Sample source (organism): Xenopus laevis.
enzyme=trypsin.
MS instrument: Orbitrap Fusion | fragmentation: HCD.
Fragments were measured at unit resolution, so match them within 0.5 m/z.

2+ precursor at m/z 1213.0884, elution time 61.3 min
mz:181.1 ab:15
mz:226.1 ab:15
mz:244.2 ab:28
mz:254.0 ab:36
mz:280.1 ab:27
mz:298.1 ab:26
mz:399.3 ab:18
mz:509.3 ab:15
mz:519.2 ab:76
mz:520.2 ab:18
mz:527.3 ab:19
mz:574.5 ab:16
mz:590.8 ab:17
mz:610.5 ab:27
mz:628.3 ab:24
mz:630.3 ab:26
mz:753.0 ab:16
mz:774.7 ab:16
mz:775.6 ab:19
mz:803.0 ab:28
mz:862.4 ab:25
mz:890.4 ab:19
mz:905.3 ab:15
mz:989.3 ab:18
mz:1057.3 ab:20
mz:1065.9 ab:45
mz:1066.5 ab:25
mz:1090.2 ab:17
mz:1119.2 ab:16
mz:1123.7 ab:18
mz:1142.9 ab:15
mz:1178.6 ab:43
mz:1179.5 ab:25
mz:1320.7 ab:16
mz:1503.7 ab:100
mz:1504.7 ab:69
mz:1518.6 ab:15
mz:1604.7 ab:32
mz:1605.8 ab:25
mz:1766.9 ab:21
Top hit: YMPTVTQTPLDGSTASQQPQFK (prob. 90%)
PTMs: none
Formula: C106H165N27O36S
Error: -0.4 ppm
Explained intensity: 50%
Backbone bonds with an ion: 6 of 21
From protein: DNA-directed RNA polymerase subunit beta (polr3b.S, A0A1L8GQY4)
Organism: Xenopus laevis
Observed mass: 2424.162 Da
Residues whose order the peaks leave open: Y1-M2, P3-Q7, P9-D11, G12-A15, S16-Q18, P19-K22
Matched peaks:
ion	m/z
y(14)	1503.7
y(4)	519.2
y(14) isotope	1504.7
y(20)^2+	1065.9
y(11)	1178.6
y(15)	1604.7
y(15)^2+	803.0
y(5)-NH3	630.3
y(11) isotope	1179.5
y(7)	862.4
y(15) isotope	1605.8
y(4) isotope	520.2
b(8)-NH3	905.3